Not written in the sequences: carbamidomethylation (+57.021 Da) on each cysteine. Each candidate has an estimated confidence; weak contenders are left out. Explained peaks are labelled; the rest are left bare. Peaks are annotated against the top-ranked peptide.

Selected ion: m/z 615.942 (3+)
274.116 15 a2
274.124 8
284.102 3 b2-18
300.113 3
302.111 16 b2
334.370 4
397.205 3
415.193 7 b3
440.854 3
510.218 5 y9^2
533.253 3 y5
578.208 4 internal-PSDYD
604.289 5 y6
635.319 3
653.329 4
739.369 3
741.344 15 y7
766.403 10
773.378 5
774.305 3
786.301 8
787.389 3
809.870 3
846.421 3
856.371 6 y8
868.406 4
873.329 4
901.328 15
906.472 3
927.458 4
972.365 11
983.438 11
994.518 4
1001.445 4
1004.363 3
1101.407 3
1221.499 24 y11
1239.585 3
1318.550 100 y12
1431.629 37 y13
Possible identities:
- DWILPSDYDHADAEAK (prob. 99%)
Calculated mass: 1844.8217 Da; Share of listed intensity explained: 64%; Backbone bonds with an ion: 9 of 15; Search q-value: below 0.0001; Protein match: Calumenin b (calub, A0A8C9X8M5); Position in protein: 256-271; Precursor neutral mass: 1844.804 Da; Order not fixed by the main ion series: D1-W2, S6-D7, D12-K16

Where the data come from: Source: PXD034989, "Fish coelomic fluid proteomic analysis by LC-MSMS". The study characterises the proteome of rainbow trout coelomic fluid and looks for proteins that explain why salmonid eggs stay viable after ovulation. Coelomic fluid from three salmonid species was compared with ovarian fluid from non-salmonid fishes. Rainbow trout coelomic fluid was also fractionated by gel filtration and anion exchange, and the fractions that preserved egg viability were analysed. Protein digestion was performed with trypsin. Spectra were acquired on timsTOF Pro.